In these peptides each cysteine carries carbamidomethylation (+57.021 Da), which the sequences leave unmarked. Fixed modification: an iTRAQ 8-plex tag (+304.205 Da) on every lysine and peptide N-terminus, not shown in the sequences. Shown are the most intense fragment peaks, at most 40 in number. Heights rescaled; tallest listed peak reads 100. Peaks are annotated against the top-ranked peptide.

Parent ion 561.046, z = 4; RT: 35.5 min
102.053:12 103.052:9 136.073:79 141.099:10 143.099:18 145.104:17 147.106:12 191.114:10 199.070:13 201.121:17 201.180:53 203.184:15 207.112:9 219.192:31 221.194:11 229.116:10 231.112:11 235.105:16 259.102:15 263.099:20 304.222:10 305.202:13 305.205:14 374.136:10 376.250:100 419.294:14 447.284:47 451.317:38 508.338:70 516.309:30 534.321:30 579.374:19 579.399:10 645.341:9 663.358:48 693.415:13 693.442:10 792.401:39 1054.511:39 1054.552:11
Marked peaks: 451.317 y1 +K; 508.338 y2 +G; 579.374 y3 +A; 693.415 y4 +N; 376.250 b1 +A; 447.284 b2 +A; 534.321 b3 +S; 663.358 b4 +E; 792.401 b5 +E; 1054.511 b7 +FD; 516.309 b3-H2O; 645.341 b4-H2O; 419.294 a2; 201.121 int DL-CO; 207.112 int YA-CO; 229.116 int DL; 235.105 int YA; 263.099 int FD; 136.073 imm(Y)
Top candidate: AASEEFDLYAFNAGK
How sure: 99%
Modifications: only the fixed ones | Molecular formula: C88[13C]14H153N23[15N]2O31 | Monoisotopic mass: 2240.1575 Da | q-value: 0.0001 | Neutral mass: 2240.155 Da

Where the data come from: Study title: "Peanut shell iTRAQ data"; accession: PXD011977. The origin of the sample is Arachis hypogaea. The digesting enzyme was trypsin. Instrument used: TripleTOF 5600.